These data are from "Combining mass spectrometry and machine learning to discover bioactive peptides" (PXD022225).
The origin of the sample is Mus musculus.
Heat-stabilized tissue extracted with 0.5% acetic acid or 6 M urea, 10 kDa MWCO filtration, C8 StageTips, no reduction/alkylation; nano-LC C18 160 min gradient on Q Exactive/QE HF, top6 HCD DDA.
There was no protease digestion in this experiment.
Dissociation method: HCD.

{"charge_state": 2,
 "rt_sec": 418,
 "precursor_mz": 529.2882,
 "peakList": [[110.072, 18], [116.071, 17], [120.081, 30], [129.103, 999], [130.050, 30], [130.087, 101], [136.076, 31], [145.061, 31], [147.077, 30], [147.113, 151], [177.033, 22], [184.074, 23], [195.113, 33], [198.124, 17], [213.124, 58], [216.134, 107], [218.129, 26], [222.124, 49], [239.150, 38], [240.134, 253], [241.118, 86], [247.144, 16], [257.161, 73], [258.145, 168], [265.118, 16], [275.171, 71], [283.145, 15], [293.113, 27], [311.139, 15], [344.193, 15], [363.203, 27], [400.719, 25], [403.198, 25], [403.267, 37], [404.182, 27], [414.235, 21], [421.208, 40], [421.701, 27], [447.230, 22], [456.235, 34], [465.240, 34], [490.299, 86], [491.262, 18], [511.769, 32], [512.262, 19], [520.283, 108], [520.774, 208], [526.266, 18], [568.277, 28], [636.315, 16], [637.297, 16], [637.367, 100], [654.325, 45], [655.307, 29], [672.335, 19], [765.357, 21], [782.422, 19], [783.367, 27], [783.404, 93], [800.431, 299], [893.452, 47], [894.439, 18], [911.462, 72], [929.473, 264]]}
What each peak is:
147.113  y1
275.171  y2
403.267  y3
490.299  y4
637.367  y5
800.431  y6
400.719  y6++
929.473  y7
465.240  y7++
258.145  b2
421.208  b3
568.277  b4
655.307  b5
783.404  b6
911.462  b7
456.235  b7++
129.103  y1-H2O
130.087  y1-NH3
257.161  y2-H2O
782.422  y6-H2O
240.134  b2-H2O
241.118  b2-NH3
403.198  b3-H2O
404.182  b3-NH3
637.297  b5-H2O
893.452  b7-H2O
894.439  b7-NH3
447.230  b7-H2O++
520.283  p-H2O++
520.774  p-NH3++
198.124  int SK-H2O
216.134  int SK
265.118  int EY-CO
283.145  int YF-CO
293.113  int EY
311.139  int YF
344.193  int SKQ
363.203  int FSK
491.262  int FSKQ
526.266  int YFSK
120.081  F immonium
136.076  Y immonium
Interpretation: KEYFSKQK (prob. 0.99)
Molecular formula: C49H76N12O14
Monoisotopic mass: 1056.5604 Da
Explained intensity: 86%
Species: Mus musculus
Observed mass: 1056.562 Da
Residues the ladder does not order: none